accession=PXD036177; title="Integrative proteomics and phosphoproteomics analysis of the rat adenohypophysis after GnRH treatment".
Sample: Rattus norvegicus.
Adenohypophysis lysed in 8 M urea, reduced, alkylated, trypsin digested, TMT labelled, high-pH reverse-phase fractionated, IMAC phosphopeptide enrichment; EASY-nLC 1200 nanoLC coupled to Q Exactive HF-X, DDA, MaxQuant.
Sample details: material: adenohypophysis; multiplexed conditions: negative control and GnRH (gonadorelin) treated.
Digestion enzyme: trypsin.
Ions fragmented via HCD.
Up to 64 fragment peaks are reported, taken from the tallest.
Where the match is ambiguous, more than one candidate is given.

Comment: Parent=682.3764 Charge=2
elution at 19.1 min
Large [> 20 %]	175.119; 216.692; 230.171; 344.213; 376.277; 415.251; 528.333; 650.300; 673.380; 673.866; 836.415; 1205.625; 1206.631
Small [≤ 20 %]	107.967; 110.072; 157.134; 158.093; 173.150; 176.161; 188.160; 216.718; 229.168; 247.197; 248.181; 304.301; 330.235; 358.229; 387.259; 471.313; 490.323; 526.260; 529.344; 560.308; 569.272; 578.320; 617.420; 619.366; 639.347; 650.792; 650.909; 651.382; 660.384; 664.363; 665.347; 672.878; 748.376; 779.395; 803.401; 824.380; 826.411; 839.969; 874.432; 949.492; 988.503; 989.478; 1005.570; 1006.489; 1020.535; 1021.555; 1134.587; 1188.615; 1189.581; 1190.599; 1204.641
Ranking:
1. [TMT6plex]-NALGC[Carbamidomethyl]ENK[TMT6plex] | 99%
Modified residues: a TMT 6/10/11-plex tag on the N-terminus, carbamidomethylation on C5 and a TMT 6/10/11-plex tag on K8
Chemical formula: C51[13C]8H100N14[15N]2O18S
Monoisotopic mass: 1362.7331 Da
Explained intensity: 42%
Protein match: G patch domain-containing protein 11 (Gpatch11, F1LV52)
Protein positions: 69-76
Taxon: Rattus norvegicus
Fragment matches:
y1 +K[TMT6plex] 376.277
y2 +N 490.323
y3 +E 619.366
y4 +C[Carbamidomethyl] 779.395
y5 +G 836.415
y6 +L 949.492
y7 +A 1020.535
b1 +[TMT6plex]-N 344.213
b2 +A 415.251
b3 +L 528.333
b6 +GC[Carbamidomethyl]E 874.432
a2 387.259
prec-H2O^2+ 673.380
prec-NH3^2+ 673.866
whole tag 230.171